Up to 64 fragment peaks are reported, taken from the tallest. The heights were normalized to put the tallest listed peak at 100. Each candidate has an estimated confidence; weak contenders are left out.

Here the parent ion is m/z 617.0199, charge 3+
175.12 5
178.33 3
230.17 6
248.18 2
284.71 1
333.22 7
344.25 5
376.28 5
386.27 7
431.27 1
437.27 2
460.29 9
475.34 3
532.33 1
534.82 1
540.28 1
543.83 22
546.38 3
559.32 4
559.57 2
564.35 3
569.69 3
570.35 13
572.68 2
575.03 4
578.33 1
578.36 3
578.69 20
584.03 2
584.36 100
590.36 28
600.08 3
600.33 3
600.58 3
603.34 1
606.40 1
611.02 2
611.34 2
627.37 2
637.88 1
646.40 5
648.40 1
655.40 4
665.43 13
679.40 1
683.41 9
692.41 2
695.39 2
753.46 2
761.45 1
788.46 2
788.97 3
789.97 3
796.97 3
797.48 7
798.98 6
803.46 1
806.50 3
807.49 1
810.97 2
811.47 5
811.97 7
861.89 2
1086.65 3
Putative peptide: (tmt)-RPLS(ph)PGK(tmt)DITAR (prob. 99%)
PTMs: a TMT 6/10/11-plex tag on the N-terminus, phosphorylation on S4 and a TMT 6/10/11-plex tag on K7
Precursor mass error: -0.5 ppm
Cleavages seen: 4 of 11
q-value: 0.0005
Measured neutral mass: 1848.038 Da
Assigned peaks:
| m/z | ion |
|---|---|
| 175.12 | y1 |
| 230.17 | cleaved tag |
| 333.22 | b4-98^2 |
| 386.27 | b1 |
| 460.29 | y4 |
| 534.82 | y8-18^2 |
| 543.83 | y8^2 |
| 578.33 | y9-98^2 |
| 584.36 | precursor-98^3 |
| 611.02 | precursor-18^3 |
| 611.34 | precursor-17^3 |
| 627.37 | internal PGK(tmt)D |
| 646.40 | b8-98^2 |
| 665.43 | b4-98 |
| 683.41 | y11-98^2 |
| 695.39 | b8^2 |
| 753.46 | b10-98^2 |
| 1086.65 | y8 |

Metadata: Taxon: Mus musculus. Sample details: strain: C57BL/6J; material: quadriceps muscle; extract: TiO2 phosphopeptide enrichment (acetyl-lysine flow-through); sex: male; mixed groups: young, aged, aged + Corylin, pooled reference. Proteins were digested with trypsin. Data acquired on Orbitrap Fusion Lumos.